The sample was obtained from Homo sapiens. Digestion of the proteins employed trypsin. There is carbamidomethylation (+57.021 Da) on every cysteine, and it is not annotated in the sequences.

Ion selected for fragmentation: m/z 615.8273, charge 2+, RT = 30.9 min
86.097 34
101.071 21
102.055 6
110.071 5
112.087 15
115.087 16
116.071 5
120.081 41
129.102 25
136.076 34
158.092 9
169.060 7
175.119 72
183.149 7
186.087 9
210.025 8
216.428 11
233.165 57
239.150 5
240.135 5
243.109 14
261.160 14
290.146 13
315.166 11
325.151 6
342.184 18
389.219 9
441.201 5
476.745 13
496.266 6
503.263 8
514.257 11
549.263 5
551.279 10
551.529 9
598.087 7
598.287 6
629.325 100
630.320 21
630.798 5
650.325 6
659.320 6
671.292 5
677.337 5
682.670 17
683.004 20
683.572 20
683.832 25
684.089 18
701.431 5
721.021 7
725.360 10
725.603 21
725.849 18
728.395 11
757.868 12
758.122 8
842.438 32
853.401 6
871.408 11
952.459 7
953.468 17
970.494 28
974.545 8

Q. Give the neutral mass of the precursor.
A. Neutral mass: 1229.640 Da; formula: (m/z − 1.00728) × 2.

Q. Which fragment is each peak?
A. [(175.119, "y1"), (290.146, "y2"), (629.325, "y5"), (315.166, "y5^2"), (728.395, "y6"), (842.438, "y7"), (970.494, "y8"), (261.160, "b2"), (389.219, "b3"), (503.263, "b4"), (158.092, "y1-NH3"), (514.257, "y4-H2O"), (953.468, "y8-NH3"), (476.745, "y8-H2O^2"), (233.165, "a2"), (243.109, "int QN"), (86.097, "imm L/I"), (101.071, "imm Q"), (102.055, "imm E"), (112.087, "imm R-NH3"), (120.081, "imm F")]

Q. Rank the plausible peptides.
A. FIQNVPLEDR (99%)

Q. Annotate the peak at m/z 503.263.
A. The peak at m/z 503.263 comes from b4, that is, the first 4 residues (FIQN), charge 1+.